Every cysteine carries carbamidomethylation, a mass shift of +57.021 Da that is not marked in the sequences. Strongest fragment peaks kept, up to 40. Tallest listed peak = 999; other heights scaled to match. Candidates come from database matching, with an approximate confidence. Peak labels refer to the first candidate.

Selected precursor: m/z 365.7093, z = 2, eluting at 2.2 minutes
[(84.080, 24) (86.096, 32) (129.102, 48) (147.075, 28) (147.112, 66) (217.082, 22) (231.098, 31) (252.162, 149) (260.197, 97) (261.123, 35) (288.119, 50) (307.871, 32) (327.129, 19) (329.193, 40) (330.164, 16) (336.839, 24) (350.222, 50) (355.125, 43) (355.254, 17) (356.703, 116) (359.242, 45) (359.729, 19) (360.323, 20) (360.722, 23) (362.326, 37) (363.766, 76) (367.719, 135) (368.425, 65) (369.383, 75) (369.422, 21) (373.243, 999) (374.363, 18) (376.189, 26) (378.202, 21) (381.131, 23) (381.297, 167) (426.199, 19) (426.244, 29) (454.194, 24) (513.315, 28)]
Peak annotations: Imm-K-NH3 = 84.080; Imm-L/I = 86.096; y1-H2O = 129.102; y1 = 147.112; y2 = 260.197; b4-NH3 = 355.125; p-H2O²⁺ = 356.703; b5-NH3 = 454.194
Peptide candidates: {"QGDAVLK": 0.25, "none of these": 0.75}
Precursor neutral mass: 729.404 Da

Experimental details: Enzyme: trypsin. Fragmentation used: CID.